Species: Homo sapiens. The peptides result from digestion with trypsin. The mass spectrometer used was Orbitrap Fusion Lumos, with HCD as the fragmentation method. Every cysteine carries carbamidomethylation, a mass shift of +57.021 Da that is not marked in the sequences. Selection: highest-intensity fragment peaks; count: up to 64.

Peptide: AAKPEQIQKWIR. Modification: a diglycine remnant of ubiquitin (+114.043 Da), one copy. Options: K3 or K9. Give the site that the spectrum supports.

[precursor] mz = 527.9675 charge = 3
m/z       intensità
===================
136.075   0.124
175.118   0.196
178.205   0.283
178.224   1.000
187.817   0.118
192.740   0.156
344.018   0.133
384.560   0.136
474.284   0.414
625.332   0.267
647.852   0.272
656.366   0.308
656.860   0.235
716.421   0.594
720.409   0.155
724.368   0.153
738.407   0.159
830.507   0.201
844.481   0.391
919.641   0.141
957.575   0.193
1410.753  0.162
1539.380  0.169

It is on K9, making the peptide AAKPEQIQK(gg)WIR. A modification at K9 accounts for y9^2+ at 656.366, y4 at 716.421 and y5 at 844.481, whereas one at K3 does not.

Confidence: near certain, 99%
Identified fragments: 716.421 is y4; 474.284 is y3; 844.481 is y5; 656.366 is y9^2+; 647.852 is b10^2+; 625.332 is b6; 175.118 is y1; 957.575 is y6; 738.407 is b7; 720.409 is y10^2+